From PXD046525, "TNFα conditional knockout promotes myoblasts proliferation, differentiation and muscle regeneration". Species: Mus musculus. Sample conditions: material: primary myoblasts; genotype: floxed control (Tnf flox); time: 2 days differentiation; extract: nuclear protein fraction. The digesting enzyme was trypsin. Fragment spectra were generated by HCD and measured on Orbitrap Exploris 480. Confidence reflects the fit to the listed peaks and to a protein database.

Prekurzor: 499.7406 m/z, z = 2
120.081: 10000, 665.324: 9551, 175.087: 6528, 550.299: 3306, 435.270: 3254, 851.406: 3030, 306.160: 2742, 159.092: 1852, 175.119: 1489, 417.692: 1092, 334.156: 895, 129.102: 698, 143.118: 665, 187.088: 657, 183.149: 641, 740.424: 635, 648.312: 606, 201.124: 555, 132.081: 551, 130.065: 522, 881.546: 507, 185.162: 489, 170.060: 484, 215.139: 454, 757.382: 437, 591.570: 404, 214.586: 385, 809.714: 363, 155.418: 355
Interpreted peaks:
120.08: Imm-F
665.32: y5
550.30: y4
435.27: y3
851.41: y6
306.16: a2
159.09: Imm-W
175.12: y1
417.69: y6-17(2+)
334.16: b2
Proposed peptide: FWDN(deam)FLR (0.99)
Calculated mass: 997.4658 Da; Precursor error: +0.9 ppm; Explained intensity: 70%; Bond coverage: 5 of 6; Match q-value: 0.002; Source protein: NADH dehydrogenase [ubiquinone] 1 beta subcomplex subunit 6 (Ndufb6, Q3UIU2); Residues: 46-52; Organism: Mus musculus; Measured neutral mass: 997.467 Da; Order not fixed by the main ion series: F5-L6